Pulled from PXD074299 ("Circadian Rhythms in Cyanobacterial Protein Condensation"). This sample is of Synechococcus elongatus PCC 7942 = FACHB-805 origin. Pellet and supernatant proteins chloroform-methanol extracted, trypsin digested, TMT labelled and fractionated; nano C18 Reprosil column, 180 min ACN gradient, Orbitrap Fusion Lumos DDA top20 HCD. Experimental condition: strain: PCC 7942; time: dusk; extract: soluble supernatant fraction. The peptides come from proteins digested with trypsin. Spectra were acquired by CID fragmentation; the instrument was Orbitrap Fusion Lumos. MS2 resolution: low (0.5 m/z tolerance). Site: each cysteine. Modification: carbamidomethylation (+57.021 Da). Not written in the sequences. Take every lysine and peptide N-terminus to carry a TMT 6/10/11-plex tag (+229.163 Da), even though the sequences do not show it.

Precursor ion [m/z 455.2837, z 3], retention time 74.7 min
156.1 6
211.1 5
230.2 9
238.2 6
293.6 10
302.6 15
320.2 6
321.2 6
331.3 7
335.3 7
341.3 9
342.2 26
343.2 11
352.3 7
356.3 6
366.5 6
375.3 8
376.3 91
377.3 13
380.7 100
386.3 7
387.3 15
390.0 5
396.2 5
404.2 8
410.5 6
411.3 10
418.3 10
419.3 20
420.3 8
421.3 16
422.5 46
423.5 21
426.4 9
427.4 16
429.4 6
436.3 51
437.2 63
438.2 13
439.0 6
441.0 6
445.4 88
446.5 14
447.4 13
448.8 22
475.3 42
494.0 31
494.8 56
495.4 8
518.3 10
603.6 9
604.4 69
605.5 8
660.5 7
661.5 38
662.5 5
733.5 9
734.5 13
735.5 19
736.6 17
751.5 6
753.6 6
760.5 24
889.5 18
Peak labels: y2++ (238.2); b4++ (331.3); y4++ (352.3); y1 (376.3); y1 M+1 (377.3); b5++ (380.7); b6-H2O++ (436.3); b6++ (445.4); y2 (475.3); b7++ (494.8); y3 (604.4); y3 M+1 (605.5); b4 (661.5); b4 M+1 (662.5); b5 (760.5); b6 (889.5)
Putative peptide: IGNFVEVK
ID confidence: 99%
Bond coverage: 4 of 7
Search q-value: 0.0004
Protein match: Bifunctional protein GlmU (glmU, Q31RJ9)
Location: 340-347
Protein's organism: Synechococcus elongatus
Order taken from the database: I1-F4